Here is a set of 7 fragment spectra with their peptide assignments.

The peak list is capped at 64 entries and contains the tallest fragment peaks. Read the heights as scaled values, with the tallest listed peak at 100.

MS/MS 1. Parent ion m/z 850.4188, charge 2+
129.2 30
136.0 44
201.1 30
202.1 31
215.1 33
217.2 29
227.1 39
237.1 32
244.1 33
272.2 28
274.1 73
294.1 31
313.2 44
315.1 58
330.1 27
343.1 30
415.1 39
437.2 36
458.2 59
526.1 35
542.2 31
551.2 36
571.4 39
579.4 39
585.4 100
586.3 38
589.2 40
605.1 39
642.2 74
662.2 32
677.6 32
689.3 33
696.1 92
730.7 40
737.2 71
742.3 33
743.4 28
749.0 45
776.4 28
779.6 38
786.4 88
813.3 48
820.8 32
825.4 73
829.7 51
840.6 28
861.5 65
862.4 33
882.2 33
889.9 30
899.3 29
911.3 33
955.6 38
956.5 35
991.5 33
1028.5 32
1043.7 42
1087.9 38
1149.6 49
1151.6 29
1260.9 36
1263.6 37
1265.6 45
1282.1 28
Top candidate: IC[+57.0215]YNC[+57.0215]GAYLPSLIR (0.90)
Formula: C75H118N20O21S2
Measured neutral mass: 1698.823 Da
Assignments:
129.2 30 ?
136.0 44 imm(Y)
201.1 30 ?
202.1 31 ?
215.1 33 ?
217.2 29 ?
227.1 39 ?
237.1 32 ?
244.1 33 ?
272.2 28 ?
274.1 73 b2
294.1 31 ?
313.2 44 ?
315.1 58 ?
330.1 27 ?
343.1 30 ?
415.1 39 ?
437.2 36 b3
458.2 59 ?
526.1 35 ?
542.2 31 ?
551.2 36 b4
571.4 39 ?
579.4 39 ?
585.4 100 y5
586.3 38 y5 isotope
589.2 40 ?
605.1 39 ?
642.2 74 ?
662.2 32 ?
677.6 32 ?
689.3 33 ?
696.1 92 ?
730.7 40 ?
737.2 71 ?
742.3 33 ?
743.4 28 ?
749.0 45 ?
776.4 28 ?
779.6 38 ?
786.4 88 ?
813.3 48 ?
820.8 32 ?
825.4 73 ?
829.7 51 ?
840.6 28 ?
861.5 65 y7
862.4 33 y7 isotope
882.2 33 ?
889.9 30 ?
899.3 29 ?
911.3 33 ?
955.6 38 ?
956.5 35 ?
991.5 33 ?
1028.5 32 ?
1043.7 42 ?
1087.9 38 ?
1149.6 49 y10
1151.6 29 ?
1260.9 36 ?
1263.6 37 y11
1265.6 45 ?
1282.1 28 ?

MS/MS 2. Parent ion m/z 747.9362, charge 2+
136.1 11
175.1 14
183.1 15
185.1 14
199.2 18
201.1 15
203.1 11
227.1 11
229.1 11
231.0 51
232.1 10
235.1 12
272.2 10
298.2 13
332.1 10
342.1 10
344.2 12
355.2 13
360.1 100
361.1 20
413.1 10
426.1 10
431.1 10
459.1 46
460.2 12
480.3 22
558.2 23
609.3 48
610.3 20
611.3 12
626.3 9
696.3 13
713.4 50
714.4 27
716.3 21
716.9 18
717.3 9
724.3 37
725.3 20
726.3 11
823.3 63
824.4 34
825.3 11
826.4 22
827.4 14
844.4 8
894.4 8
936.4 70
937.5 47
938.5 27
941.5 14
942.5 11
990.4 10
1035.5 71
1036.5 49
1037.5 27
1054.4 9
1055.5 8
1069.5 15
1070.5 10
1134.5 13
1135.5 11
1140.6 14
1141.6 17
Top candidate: LLQAQDIPSLLQR (0.90)
Formula: C66H115N19O20
Measured neutral mass: 1493.858 Da
Assignments:
136.1 11 ?
175.1 14 y1
183.1 15 ?
185.1 14 ?
199.2 18 a2
201.1 15 ?
203.1 11 ?
227.1 11 b2
229.1 11 ?
231.0 51 ?
232.1 10 ?
235.1 12 ?
272.2 10 ?
298.2 13 ?
332.1 10 ?
342.1 10 ?
344.2 12 ?
355.2 13 b3
360.1 100 ?
361.1 20 ?
413.1 10 ?
426.1 10 b4
431.1 10 ?
459.1 46 ?
460.2 12 ?
480.3 22 ?
558.2 23 ?
609.3 48 ?
610.3 20 ?
611.3 12 ?
626.3 9 ?
696.3 13 ?
713.4 50 y6
714.4 27 y6 isotope
716.3 21 ?
716.9 18 ?
717.3 9 ?
724.3 37 ?
725.3 20 ?
726.3 11 ?
823.3 63 ?
824.4 34 ?
825.3 11 ?
826.4 22 y7
827.4 14 y7 isotope
844.4 8 ?
894.4 8 ?
936.4 70 ?
937.5 47 ?
938.5 27 ?
941.5 14 y8
942.5 11 y8 isotope
990.4 10 ?
1035.5 71 ?
1036.5 49 ?
1037.5 27 ?
1054.4 9 ?
1055.5 8 ?
1069.5 15 y9
1070.5 10 y9 isotope
1134.5 13 ?
1135.5 11 ?
1140.6 14 y10
1141.6 17 ?

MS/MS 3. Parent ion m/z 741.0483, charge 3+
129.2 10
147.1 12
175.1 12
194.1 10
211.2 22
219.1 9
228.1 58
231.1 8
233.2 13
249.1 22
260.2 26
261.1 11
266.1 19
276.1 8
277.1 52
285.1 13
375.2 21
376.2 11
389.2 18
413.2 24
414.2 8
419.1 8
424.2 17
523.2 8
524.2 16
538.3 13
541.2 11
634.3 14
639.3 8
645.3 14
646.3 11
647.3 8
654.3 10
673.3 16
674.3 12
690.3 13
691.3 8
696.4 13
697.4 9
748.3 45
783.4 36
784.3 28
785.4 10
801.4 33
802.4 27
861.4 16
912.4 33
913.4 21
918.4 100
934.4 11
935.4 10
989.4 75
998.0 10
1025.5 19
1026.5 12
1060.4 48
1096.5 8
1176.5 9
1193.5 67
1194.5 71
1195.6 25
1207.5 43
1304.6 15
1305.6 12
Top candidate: VQFIQFHQPALESGTYDLK (0.99)
Formula: C103H153N25O30
Measured neutral mass: 2220.123 Da
Assignments:
129.2 10 y1-H2O
147.1 12 y1
175.1 12 ?
194.1 10 ?
211.2 22 b2-NH3
219.1 9 ?
228.1 58 b2
231.1 8 ?
233.2 13 ?
249.1 22 ?
260.2 26 y2
261.1 11 ?
266.1 19 ?
276.1 8 ?
277.1 52 ?
285.1 13 ?
375.2 21 y3 or b3
376.2 11 ?
389.2 18 ?
413.2 24 ?
414.2 8 ?
419.1 8 ?
424.2 17 ?
523.2 8 ?
524.2 16 ?
538.3 13 y4
541.2 11 ?
634.3 14 ?
639.3 8 y5
645.3 14 ?
646.3 11 ?
647.3 8 ?
654.3 10 ?
673.3 16 ?
674.3 12 ?
690.3 13 ?
691.3 8 ?
696.4 13 y6
697.4 9 ?
748.3 45 ?
783.4 36 y7
784.3 28 ?
785.4 10 ?
801.4 33 ?
802.4 27 ?
861.4 16 ?
912.4 33 y8
913.4 21 y8 isotope
918.4 100 ?
934.4 11 ?
935.4 10 ?
989.4 75 ?
998.0 10 y17++
1025.5 19 y9
1026.5 12 y9 isotope
1060.4 48 ?
1096.5 8 y10
1176.5 9 y11-NH3
1193.5 67 y11
1194.5 71 ?
1195.6 25 ?
1207.5 43 ?
1304.6 15 y12-NH3
1305.6 12 y12-NH3 isotope

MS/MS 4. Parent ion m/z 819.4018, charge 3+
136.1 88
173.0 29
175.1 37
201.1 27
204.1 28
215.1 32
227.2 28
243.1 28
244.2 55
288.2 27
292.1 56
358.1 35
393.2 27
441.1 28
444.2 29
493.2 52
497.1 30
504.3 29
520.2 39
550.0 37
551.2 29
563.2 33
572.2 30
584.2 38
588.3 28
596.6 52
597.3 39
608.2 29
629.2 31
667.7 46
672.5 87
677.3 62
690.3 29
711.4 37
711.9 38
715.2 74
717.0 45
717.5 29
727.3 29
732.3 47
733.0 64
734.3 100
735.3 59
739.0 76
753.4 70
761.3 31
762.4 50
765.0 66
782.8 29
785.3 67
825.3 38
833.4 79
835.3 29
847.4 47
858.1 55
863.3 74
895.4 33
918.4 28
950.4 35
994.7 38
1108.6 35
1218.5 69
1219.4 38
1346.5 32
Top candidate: NDDKNQPLLSIGDAQITEGDQGK (0.90)
Formula: C101H166N30O41
Measured neutral mass: 2455.184 Da
Assignments:
136.1 88 ?
173.0 29 b3++
175.1 37 ?
201.1 27 ?
204.1 28 y2
215.1 32 ?
227.2 28 ?
243.1 28 ?
244.2 55 ?
288.2 27 ?
292.1 56 ?
358.1 35 b6++
393.2 27 ?
441.1 28 ?
444.2 29 ?
493.2 52 ?
497.1 30 ?
504.3 29 y5
520.2 39 ?
550.0 37 ?
551.2 29 ?
563.2 33 b10++
572.2 30 ?
584.2 38 ?
588.3 28 ?
596.6 52 ?
597.3 39 ?
608.2 29 ?
629.2 31 ?
667.7 46 ?
672.5 87 ?
677.3 62 ?
690.3 29 ?
711.4 37 ?
711.9 38 ?
715.2 74 b6
717.0 45 ?
717.5 29 ?
727.3 29 ?
732.3 47 ?
733.0 64 ?
734.3 100 y7
735.3 59 y7 isotope
739.0 76 ?
753.4 70 ?
761.3 31 ?
762.4 50 ?
765.0 66 ?
782.8 29 ?
785.3 67 ?
825.3 38 ?
833.4 79 ?
835.3 29 ?
847.4 47 y8
858.1 55 ?
863.3 74 ?
895.4 33 ?
918.4 28 ?
950.4 35 ?
994.7 38 ?
1108.6 35 ?
1218.5 69 y12
1219.4 38 y12 isotope
1346.5 32 ?

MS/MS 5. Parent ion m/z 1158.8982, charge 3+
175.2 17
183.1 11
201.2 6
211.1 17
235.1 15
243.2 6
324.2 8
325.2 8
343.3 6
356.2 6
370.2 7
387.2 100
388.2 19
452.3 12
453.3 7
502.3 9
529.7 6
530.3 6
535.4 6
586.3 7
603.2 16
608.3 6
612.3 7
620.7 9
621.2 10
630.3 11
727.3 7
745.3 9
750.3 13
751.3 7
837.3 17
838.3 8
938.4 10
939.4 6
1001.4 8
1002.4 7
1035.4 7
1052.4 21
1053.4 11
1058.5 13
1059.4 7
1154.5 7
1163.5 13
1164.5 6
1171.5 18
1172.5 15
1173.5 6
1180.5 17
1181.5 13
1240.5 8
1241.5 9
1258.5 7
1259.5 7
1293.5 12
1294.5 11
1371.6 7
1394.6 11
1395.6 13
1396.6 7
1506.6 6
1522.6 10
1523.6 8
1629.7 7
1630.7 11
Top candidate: HPTFFDQQGLSLEEPLIQTLQNTSFTDPDR (0.99)
Formula: C154H232N40O52
Measured neutral mass: 3473.673 Da
Assignments:
175.2 17 y1
183.1 11 ?
201.2 6 ?
211.1 17 ?
235.1 15 b2
243.2 6 ?
324.2 8 ?
325.2 8 ?
343.3 6 ?
356.2 6 ?
370.2 7 y3-NH3
387.2 100 y3
388.2 19 y3 isotope
452.3 12 ?
453.3 7 ?
502.3 9 y4
529.7 6 b9++
530.3 6 ?
535.4 6 ?
586.3 7 ?
603.2 16 y5
608.3 6 ?
612.3 7 b5-H2O
620.7 9 ?
621.2 10 ?
630.3 11 b5
727.3 7 b6-H2O
745.3 9 b6
750.3 13 y6
751.3 7 y6 isotope
837.3 17 y7
838.3 8 y7 isotope
938.4 10 y8
939.4 6 y8 isotope
1001.4 8 b8
1002.4 7 ?
1035.4 7 y9-NH3
1052.4 21 y9
1053.4 11 y9 isotope
1058.5 13 b9
1059.4 7 b9 isotope
1154.5 7 b10-NH3
1163.5 13 y10-NH3
1164.5 6 y10-NH3 isotope
1171.5 18 b10
1172.5 15 b10 isotope
1173.5 6 ?
1180.5 17 y10
1181.5 13 y10 isotope
1240.5 8 b11-H2O
1241.5 9 b11-NH3
1258.5 7 b11
1259.5 7 b11 isotope
1293.5 12 y11
1294.5 11 y11 isotope
1371.6 7 b12
1394.6 11 y12
1395.6 13 ?
1396.6 7 ?
1506.6 6 ?
1522.6 10 y13
1523.6 8 y13 isotope
1629.7 7 b14
1630.7 11 ?

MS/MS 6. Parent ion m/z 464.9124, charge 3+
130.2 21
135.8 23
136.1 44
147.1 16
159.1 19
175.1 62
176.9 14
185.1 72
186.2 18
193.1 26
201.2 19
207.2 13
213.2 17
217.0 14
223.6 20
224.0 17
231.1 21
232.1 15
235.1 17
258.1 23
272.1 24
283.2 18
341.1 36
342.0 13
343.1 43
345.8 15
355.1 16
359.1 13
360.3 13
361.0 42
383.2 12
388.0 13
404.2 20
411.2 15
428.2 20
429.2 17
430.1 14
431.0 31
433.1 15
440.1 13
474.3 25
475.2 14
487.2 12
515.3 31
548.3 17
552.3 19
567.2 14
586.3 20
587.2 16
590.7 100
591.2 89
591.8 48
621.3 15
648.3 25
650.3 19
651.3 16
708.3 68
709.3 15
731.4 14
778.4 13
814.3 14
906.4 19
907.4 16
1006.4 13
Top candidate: VISGLTNFDRDR (0.95)
Formula: C59H97N19O20
Measured neutral mass: 1391.715 Da
Assignments:
130.2 21 ?
135.8 23 ?
136.1 44 ?
147.1 16 ?
159.1 19 ?
175.1 62 y1
176.9 14 ?
185.1 72 a2
186.2 18 ?
193.1 26 ?
201.2 19 ?
207.2 13 ?
213.2 17 b2
217.0 14 ?
223.6 20 ?
224.0 17 ?
231.1 21 ?
232.1 15 ?
235.1 17 ?
258.1 23 ?
272.1 24 a3 or y2-H2O
283.2 18 ?
341.1 36 ?
342.0 13 ?
343.1 43 b7++
345.8 15 ?
355.1 16 ?
359.1 13 ?
360.3 13 ?
361.0 42 ?
383.2 12 ?
388.0 13 ?
404.2 20 ?
411.2 15 ?
428.2 20 ?
429.2 17 ?
430.1 14 ?
431.0 31 ?
433.1 15 ?
440.1 13 ?
474.3 25 b9++
475.2 14 ?
487.2 12 ?
515.3 31 ?
548.3 17 ?
552.3 19 b10++
567.2 14 ?
586.3 20 ?
587.2 16 ?
590.7 100 y10++
591.2 89 ?
591.8 48 ?
621.3 15 ?
648.3 25 ?
650.3 19 ?
651.3 16 ?
708.3 68 y5
709.3 15 y5 isotope
731.4 14 ?
778.4 13 ?
814.3 14 ?
906.4 19 ?
907.4 16 ?
1006.4 13 ?

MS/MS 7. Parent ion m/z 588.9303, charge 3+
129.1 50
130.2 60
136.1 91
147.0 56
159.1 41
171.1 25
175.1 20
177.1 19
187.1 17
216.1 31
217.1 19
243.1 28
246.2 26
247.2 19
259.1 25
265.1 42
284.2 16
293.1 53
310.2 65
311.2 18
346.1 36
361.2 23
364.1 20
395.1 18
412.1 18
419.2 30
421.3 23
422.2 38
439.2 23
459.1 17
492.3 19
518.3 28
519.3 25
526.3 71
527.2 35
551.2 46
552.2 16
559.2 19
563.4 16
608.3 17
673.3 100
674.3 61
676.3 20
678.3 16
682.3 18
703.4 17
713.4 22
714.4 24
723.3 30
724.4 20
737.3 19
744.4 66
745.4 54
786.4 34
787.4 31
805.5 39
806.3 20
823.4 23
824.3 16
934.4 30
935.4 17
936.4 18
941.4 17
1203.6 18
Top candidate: YEEEWNQLFSEYK (0.99)
Formula: C82H109N17O27
Measured neutral mass: 1763.769 Da
Assignments:
129.1 50 y1-H2O
130.2 60 ?
136.1 91 imm(Y)
147.0 56 y1
159.1 41 imm(W)
171.1 25 ?
175.1 20 ?
177.1 19 ?
187.1 17 ?
216.1 31 ?
217.1 19 ?
243.1 28 ?
246.2 26 ?
247.2 19 ?
259.1 25 ?
265.1 42 a2
284.2 16 ?
293.1 53 b2
310.2 65 y2
311.2 18 ?
346.1 36 ?
361.2 23 ?
364.1 20 ?
395.1 18 ?
412.1 18 ?
419.2 30 ?
421.3 23 y3-H2O
422.2 38 b3
439.2 23 y3
459.1 17 ?
492.3 19 ?
518.3 28 ?
519.3 25 ?
526.3 71 y4
527.2 35 ?
551.2 46 b4
552.2 16 b4 isotope
559.2 19 ?
563.4 16 ?
608.3 17 ?
673.3 100 y5
674.3 61 ?
676.3 20 ?
678.3 16 ?
682.3 18 ?
703.4 17 ?
713.4 22 ?
714.4 24 ?
723.3 30 ?
724.4 20 ?
737.3 19 b5 or y11++
744.4 66 ?
745.4 54 ?
786.4 34 y6
787.4 31 ?
805.5 39 ?
806.3 20 ?
823.4 23 ?
824.3 16 ?
934.4 30 ?
935.4 17 ?
936.4 18 ?
941.4 17 ?
1203.6 18 ?

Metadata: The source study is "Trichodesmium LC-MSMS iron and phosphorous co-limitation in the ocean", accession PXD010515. Organism: Trichodesmium erythraeum IMS101. Recorded for this sample: strain: IMS101. Digestion protease: trypsin. Data acquired on Orbitrap Fusion. MS2 resolution: low (0.5 m/z tolerance).